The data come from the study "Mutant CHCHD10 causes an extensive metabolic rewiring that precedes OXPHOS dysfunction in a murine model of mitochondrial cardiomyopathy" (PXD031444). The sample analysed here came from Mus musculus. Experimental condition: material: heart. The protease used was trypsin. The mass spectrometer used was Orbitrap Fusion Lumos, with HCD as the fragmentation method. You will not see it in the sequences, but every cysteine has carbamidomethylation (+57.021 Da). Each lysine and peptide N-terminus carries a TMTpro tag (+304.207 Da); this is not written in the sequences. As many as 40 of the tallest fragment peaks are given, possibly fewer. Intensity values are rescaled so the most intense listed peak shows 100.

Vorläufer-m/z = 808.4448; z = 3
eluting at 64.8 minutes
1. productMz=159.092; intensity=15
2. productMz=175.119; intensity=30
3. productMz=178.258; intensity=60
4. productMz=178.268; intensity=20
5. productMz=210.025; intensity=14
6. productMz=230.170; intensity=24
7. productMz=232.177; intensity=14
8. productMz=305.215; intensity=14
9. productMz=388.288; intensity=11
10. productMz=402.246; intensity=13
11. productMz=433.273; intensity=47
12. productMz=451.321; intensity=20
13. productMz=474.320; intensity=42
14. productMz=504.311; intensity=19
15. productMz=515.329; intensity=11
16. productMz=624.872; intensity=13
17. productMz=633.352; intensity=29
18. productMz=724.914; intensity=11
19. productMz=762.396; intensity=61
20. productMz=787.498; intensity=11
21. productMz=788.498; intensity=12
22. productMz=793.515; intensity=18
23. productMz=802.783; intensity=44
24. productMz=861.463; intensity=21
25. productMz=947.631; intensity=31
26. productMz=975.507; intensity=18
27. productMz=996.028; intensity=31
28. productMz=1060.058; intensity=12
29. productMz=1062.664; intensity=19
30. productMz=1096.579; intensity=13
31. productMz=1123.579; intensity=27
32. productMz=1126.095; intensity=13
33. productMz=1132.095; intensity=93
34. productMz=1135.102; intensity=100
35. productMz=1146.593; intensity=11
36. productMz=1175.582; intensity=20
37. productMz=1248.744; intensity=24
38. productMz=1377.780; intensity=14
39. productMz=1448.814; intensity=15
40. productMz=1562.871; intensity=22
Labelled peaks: 175.119 -> y1 | 402.246 -> y3 | 515.329 -> y4 | 947.631 -> y5 | 474.320 -> y5(2+) | 1062.664 -> y6 | 1248.744 -> y7 | 624.872 -> y7(2+) | 1377.780 -> y8 | 1448.814 -> y9 | 724.914 -> y9(2+) | 1562.871 -> y10 | 996.028 -> y14(2+) | 433.273 -> b1 | 504.311 -> b2 | 633.352 -> b3 | 762.396 -> b4 | 861.463 -> b5 | 975.507 -> b6 | 1175.582 -> b8 | 1060.058 -> b13-NH3(2+) | 159.092 -> Imm-W | 305.215 -> whole tag
Candidates:
- QAEEVNAEWDKLNLR	0.99
Elemental formula: C94[13C]14H173N25[15N]4O33; Error: +1.0 ppm; Matched intensity: 51%; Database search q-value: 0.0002; Protein's organism: Mus musculus; Measured neutral mass: 2422.313 Da